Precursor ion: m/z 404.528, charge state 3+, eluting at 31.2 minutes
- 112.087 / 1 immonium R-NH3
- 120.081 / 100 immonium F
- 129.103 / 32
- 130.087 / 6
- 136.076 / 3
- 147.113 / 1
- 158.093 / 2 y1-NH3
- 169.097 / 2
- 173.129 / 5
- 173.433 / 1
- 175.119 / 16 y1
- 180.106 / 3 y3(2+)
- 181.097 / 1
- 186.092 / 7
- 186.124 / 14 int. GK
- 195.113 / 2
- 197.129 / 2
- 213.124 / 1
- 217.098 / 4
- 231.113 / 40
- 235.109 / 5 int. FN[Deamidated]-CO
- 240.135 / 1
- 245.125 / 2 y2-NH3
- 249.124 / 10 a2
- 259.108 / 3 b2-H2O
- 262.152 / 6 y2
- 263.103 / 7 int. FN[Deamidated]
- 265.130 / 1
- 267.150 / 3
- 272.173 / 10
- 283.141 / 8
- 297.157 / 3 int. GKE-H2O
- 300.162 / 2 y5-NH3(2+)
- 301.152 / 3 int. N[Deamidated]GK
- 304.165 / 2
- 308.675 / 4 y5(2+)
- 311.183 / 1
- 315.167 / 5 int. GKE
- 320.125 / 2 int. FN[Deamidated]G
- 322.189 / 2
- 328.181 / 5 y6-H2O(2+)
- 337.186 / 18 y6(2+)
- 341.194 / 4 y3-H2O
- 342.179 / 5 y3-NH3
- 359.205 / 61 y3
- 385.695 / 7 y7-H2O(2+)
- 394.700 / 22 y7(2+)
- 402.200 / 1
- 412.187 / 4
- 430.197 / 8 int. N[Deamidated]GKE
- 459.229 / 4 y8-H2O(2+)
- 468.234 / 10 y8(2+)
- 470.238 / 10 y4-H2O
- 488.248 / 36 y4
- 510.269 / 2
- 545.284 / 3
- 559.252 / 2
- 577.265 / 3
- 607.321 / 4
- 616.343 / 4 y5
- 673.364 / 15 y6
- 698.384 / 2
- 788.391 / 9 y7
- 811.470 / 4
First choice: EFFN[Deamidated]GKEPSR (confidence 40%); something else (confidence 60%)
Neutral mass: 1210.562 Da

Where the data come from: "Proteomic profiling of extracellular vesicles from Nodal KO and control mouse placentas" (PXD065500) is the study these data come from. Taxon: Mus musculus. Conditions of this sample: material: placental extracellular vesicles; time: embryonic day 10.5; extract: size exclusion chromatography EVs, gel band. The proteins were cleaved with trypsin. Tandem mass spectra were obtained on Orbitrap Fusion.